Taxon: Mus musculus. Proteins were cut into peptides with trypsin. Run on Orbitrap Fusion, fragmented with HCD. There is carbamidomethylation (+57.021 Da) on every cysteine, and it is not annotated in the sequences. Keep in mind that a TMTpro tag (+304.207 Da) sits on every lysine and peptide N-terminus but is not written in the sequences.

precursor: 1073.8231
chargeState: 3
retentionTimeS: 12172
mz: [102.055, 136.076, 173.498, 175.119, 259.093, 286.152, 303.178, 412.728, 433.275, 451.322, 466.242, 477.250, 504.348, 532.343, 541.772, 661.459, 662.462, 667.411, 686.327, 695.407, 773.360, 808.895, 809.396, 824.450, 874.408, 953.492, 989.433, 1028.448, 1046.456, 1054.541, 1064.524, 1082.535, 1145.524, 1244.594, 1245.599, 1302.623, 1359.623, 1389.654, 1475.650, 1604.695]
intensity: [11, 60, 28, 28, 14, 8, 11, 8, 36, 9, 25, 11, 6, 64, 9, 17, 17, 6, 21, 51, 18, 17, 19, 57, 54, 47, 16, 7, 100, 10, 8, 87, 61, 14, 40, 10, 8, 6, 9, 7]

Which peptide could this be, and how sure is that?
QVYEEEYGSNLEDDVVGDTSGYYQR
Confidence: near certain

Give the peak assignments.
ion	m/z
imm(E)	102.055
imm(Y)	136.076
y1	175.119
int(EE)	259.093
y2-17	286.152
y2	303.178
b1	433.275
y3	466.242
a2	504.348
b2	532.343
a3	667.411
y5	686.327
b3	695.407
y6	773.360
b4	824.450
y7	874.408
b5	953.492
y8	989.433
y9-18	1028.448
y9	1046.456
a6	1054.541
b6-18	1064.524
b6	1082.535
y10	1145.524
y11	1244.594
b7	1245.599
b8	1302.623
y12	1359.623
b9	1389.654

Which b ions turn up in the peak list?
b1, b2, b3, b4, b5, b6, b7, b8 and b9.

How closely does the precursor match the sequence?
Error -0.4 ppm vs. calculated m/z 1073.8236.

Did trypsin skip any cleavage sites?
There are none.